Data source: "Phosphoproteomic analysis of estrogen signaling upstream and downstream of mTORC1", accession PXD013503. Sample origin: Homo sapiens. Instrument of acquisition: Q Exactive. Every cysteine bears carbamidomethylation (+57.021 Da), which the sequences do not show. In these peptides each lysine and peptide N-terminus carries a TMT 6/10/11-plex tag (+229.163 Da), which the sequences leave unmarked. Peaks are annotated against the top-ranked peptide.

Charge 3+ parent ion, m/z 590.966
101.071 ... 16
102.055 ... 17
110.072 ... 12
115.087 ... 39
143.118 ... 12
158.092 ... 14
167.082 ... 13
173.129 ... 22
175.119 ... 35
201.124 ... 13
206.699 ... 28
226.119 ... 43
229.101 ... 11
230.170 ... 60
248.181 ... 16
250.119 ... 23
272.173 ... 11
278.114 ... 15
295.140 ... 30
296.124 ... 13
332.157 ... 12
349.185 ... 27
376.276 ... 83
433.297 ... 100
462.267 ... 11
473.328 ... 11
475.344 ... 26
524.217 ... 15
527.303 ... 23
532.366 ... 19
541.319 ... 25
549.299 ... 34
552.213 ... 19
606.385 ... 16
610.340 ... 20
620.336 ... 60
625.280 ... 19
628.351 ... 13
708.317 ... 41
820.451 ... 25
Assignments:
- 620.336: y6
- 230.170: whole tag
- 708.317: b4-H2O
- 175.119: y1
- 549.299: y5
- 349.185: y3
- 820.451: y8
- 527.303: b3-H3PO4
- 625.280: b3
- 101.071: Q immonium
- 158.092: y1-NH3
- 628.351: b4-H3PO4
- 332.157: y3-NH3
- 462.267: y4
What it could be:
- S[Phospho]LDTPQSLASLSSR	confident, 98%
Chemical formula: C68[13C]4H125N19[15N]O29P; Monoisotopic mass: 1769.8763 Da; Intensity explained: 38%; Bonds covered: 7 of 13; Protein match: Protein WWC3 (WWC3, Q9ULE0); Protein positions: 566-579; Stretches of unproven order: S1-D3, T4-Q6, S7-L8